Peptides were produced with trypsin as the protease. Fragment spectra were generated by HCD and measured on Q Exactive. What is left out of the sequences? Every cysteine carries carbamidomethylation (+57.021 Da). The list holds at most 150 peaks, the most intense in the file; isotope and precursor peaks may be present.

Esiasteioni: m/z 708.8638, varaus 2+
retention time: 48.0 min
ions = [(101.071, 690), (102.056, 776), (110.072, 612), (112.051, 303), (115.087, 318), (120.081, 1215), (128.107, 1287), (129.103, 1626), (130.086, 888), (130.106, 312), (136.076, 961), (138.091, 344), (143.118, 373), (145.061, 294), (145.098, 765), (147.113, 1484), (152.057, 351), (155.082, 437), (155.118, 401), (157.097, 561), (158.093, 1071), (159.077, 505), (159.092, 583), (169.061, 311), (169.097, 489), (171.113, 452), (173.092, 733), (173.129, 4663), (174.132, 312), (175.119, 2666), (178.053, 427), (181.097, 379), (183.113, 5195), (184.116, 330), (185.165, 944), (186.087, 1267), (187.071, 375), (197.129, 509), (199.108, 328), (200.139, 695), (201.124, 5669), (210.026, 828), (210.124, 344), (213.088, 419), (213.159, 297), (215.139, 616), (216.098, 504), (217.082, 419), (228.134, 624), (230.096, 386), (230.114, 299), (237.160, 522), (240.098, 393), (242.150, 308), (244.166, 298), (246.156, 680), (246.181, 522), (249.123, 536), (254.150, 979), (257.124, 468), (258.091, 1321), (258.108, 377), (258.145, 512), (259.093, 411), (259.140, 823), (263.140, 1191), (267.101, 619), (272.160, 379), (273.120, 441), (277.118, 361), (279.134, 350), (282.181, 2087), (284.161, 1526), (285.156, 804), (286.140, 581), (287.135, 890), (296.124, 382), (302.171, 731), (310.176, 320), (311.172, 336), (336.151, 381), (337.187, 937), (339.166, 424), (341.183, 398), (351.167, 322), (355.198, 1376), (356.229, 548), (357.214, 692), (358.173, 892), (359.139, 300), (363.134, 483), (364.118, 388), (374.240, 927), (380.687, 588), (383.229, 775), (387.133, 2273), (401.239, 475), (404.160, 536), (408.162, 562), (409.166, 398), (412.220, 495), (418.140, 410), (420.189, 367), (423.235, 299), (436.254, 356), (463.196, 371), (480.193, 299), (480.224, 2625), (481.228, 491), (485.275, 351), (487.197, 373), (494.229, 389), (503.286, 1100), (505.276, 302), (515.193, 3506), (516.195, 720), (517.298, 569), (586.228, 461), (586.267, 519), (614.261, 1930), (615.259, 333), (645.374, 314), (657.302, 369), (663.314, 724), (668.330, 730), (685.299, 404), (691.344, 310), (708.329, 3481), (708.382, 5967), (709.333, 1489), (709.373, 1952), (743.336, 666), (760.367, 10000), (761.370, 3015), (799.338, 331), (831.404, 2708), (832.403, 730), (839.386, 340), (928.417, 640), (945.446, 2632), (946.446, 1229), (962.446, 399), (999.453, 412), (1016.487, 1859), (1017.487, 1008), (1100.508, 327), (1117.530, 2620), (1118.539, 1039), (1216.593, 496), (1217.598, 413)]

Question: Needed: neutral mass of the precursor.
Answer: With 1.00728 as the proton mass, (m/z − 1.00728) × 2 = 1415.713 Da.

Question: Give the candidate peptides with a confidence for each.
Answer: VTVTANAPCEQVK
Posterior probability: 99%

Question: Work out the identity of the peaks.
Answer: 101.07 immonium Q | 102.06 immonium E | 129.10 y1-H2O | 130.09 y1-NH3 | 130.11 y1-H2O iso1 | 145.10 int. TA-CO | 147.11 y1 | 155.08 int. TA-H2O | 158.09 int. AN-CO | 169.10 int. AP | 173.09 int. TA | 173.13 a2 | 174.13 a2 iso1 | 183.11 b2-H2O | 184.12 b2-H2O iso1 | 186.09 int. AN | 200.14 int. QV-CO | 201.12 b2 | 228.13 int. QV | 230.10 int. PC-CO | 230.11 int. EQ-CO | 240.10 int. EQ-H2O | 246.18 y2 | 254.15 int. VTA-H2O | 257.12 int. ANA | 258.09 int. PC | 258.11 int. EQ | 259.09 int. PC iso1 | 272.16 int. VTA | 282.18 b3-H2O | 284.16 int. TVT-H2O | 287.14 int. TAN | 302.17 int. TVT | 356.23 y3-H2O | 357.21 y3-NH3 | 358.17 int. TANA | 374.24 y3 | 380.69 y6 2+ | 383.23 b4-H2O | 387.13 int. PCE | 401.24 b4 | 418.14 int. CEQ | 485.28 y4-H2O | 503.29 y4 | 515.19 int. PCEQ | 516.20 int. PCEQ iso1 | 614.26 int. PCEQV | 615.26 int. PCEQV iso1 | 663.31 y5 | 743.34 y6-NH3 | 760.37 y6 | 761.37 y6 iso1 | 831.40 y7 | 832.40 y7 iso1 | 928.42 y8-NH3 | 945.45 y8 | 946.45 y8 iso1 | 999.45 y9-NH3 | 1016.49 y9 | 1017.49 y9 iso1 | 1100.51 y10-NH3 | 1117.53 y10 | 1118.54 y10 iso1 | 1216.59 y11 | 1217.60 y11 iso1

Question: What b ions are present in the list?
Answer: b2 and b4.

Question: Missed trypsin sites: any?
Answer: No site was missed.

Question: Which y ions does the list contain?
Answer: y1, y2, y3, y4, y5, y6, y7, y8, y9, y10 and y11.

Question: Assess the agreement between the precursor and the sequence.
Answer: theoretical_mz=708.8612; error=+3.7 ppm.